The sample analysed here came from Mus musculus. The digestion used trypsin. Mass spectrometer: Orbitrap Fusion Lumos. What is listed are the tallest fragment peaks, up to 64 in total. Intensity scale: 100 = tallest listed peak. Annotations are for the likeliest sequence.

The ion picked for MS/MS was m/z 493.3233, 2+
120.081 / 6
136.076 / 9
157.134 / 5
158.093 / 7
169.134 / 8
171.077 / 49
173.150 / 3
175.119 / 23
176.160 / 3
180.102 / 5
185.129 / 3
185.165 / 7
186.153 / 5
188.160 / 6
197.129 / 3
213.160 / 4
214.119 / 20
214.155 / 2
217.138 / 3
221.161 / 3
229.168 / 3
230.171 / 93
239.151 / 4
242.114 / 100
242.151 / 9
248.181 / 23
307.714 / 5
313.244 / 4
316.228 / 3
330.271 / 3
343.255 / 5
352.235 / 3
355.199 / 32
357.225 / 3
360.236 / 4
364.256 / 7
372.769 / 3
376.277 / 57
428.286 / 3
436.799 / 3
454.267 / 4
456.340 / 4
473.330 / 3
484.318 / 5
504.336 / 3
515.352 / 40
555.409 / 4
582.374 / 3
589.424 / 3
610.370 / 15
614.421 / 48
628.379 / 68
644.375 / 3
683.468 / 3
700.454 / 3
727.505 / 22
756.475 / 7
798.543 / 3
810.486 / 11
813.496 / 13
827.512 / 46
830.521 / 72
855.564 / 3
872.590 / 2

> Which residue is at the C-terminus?
Residue: lysine (K).

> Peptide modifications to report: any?
Yes, this peptide carries acetylation on the N-terminus and a TMT 6/10/11-plex tag on K7.

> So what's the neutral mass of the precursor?
984.632 Da; that is (m/z − 1.00728) times 2.

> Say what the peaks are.
157.134 -> internal AL-CO; 171.077 -> b2; 185.129 -> internal AL; 185.165 -> internal LV-CO; 213.160 -> internal LV; 214.119 -> a3; 230.171 -> whole tag; 242.114 -> b3; 242.151 -> internal GAL; 355.199 -> b4; 364.256 -> y4-NH3++; 372.769 -> y4++; 376.277 -> y1; 428.286 -> y6-NH3++; 436.799 -> y6++; 454.267 -> b5; 484.318 -> parent-H2O++; 515.352 -> y2-NH3; 582.374 -> a6; 610.370 -> b6; 614.421 -> y3-NH3; 727.505 -> y4-NH3; 798.543 -> y5-NH3; 855.564 -> y6-NH3; 872.590 -> y6

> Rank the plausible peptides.
(ac)-AGALVRK(tmt)
Chance of being right: 0.99
Not ruled out: none found